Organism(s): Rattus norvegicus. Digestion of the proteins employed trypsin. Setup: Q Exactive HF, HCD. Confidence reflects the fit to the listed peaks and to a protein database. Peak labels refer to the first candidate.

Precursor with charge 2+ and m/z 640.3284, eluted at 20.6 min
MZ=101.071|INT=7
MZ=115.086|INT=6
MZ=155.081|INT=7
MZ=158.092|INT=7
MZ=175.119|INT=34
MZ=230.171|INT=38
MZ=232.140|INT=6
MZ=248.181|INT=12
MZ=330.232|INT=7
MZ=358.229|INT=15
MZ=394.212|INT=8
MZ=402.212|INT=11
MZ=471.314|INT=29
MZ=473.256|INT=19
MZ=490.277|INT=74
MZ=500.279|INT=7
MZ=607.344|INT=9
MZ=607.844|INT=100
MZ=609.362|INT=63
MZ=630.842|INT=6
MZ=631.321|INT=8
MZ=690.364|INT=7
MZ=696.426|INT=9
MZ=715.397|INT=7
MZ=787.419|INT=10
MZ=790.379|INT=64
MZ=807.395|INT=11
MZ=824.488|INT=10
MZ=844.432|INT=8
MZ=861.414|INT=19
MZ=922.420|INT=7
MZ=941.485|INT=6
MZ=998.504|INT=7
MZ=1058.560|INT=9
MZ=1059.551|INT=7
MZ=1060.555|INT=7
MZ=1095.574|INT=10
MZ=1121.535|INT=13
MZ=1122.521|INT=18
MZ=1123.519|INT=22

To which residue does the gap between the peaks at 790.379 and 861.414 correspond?
Subtraction gives 71.035, which matches the residue mass of alanine (A) (71.037).

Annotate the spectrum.
mz,ion
175.12,y1+
490.28,y4+
807.40,y7+
922.42,y8+
358.23,b1+
473.26,b2+
790.38,b5+
861.41,b6+
158.09,y1-NH3+
402.21,y3-NH3+
330.23,a1+
631.32,precursor-H2O++
101.07,immonium Q
230.17,whole tag

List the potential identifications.
(+229.16)-QDTTDAPFR
Certainty: very strong, 99%